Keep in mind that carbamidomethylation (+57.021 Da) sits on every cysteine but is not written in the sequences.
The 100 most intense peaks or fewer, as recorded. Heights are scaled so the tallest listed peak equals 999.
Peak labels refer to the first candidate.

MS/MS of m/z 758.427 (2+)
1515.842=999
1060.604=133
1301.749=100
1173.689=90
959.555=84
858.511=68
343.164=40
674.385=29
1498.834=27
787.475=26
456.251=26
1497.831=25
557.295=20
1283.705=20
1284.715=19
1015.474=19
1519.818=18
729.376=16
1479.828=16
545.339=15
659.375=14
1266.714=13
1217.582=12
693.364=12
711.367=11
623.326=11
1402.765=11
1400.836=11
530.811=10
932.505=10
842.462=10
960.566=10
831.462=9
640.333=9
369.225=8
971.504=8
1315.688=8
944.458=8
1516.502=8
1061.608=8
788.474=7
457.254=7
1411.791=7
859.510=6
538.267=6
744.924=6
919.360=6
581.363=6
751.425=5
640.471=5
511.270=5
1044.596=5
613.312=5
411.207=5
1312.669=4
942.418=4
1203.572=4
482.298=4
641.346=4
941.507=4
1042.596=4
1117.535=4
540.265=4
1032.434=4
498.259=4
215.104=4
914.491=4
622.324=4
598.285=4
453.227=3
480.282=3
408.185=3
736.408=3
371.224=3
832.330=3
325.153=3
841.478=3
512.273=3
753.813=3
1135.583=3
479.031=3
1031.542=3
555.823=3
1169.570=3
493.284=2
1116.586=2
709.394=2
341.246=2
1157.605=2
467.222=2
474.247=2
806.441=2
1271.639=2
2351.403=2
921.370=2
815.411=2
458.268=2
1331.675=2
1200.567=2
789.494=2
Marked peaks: b2 215.10; b3-H2O 325.15; b3 343.16; b4 456.25; b4 isotope 457.25; y8 2+ 480.28; y9 2+ 530.81; b5-NH3 540.27; y4 545.34; b5 557.30; b6-H2O 640.33; y5 674.39; b7-H2O 711.37; b7 729.38; y6 787.48; y6 isotope 788.47; y7-NH3 841.48; b8 842.46; y7 858.51; y7 isotope 859.51; y8 959.56; y8 isotope 960.57; b9 971.50; y9-H2O 1042.60; y9 1060.60; y9 isotope 1061.61; y10 1173.69; y11 1301.75; y12 1400.84; precursor 1515.84
Top hit: DVQLTTALEELRK
Match confidence: very strong, 99%
Next best: none
Elemental formula: C65H114N18O23; Matched intensity: 80%; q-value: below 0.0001; Order not fixed by the main ion series: E10-K13

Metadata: The sample comes from Phytophthora nicotianae. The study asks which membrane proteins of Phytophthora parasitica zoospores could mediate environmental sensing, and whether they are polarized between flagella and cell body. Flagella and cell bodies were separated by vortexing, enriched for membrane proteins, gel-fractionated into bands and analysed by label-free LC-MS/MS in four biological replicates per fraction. Recorded for this sample: material: zoospore flagella membrane fraction; time: zoospore stage; medium: V8 liquid medium, then 2% water agar for 7 days, zoospores released in water; extract: membrane-enriched (Mem-PER), SDS-PAGE gel band in-gel tryptic digest. Protein digestion was performed with trypsin. Tandem mass spectra were obtained on timsTOF Pro.